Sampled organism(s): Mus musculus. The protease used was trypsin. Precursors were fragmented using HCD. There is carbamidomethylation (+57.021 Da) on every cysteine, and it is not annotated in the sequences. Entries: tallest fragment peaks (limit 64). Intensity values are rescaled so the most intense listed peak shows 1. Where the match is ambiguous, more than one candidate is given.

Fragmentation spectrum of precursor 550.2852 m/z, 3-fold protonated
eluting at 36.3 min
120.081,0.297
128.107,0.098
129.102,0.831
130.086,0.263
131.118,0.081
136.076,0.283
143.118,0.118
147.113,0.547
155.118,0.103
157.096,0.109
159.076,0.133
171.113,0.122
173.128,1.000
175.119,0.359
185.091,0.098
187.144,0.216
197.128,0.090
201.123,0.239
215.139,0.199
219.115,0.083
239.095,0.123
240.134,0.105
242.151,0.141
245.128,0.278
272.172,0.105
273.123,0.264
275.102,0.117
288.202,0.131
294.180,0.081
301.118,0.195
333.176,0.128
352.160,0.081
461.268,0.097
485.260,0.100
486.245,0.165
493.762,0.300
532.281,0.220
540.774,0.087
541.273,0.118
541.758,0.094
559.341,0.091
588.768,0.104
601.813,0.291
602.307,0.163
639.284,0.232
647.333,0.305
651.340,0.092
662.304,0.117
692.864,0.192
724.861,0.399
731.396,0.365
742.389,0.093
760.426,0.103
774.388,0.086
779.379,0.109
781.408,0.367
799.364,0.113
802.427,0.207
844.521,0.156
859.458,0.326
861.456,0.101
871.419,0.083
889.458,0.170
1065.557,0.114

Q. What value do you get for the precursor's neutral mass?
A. 1647.834 Da, which is the difference m/z − 1.00728 multiplied by 3.

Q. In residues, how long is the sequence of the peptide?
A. 15 residues long.

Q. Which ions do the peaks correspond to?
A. 147.113 is y1 | 333.176 is y3 | 461.268 is y4 | 647.333 is y6 | 760.426 is y7 | 861.456 is y8 | 1065.557 is y10 | 601.813 is y11(2+) | 651.340 is y12(2+) | 724.861 is y13(2+) | 774.388 is y14(2+) | 201.123 is b2 | 129.102 is y1-H2O | 130.086 is y1-NH3 | 692.864 is y13-CH4SO(2+) | 871.419 is b8-H2O | 173.128 is a2 | 120.081 is immonium F

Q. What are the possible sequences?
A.
#1 TVM[+15.9949]VHGFTLGEKGEK (near certain)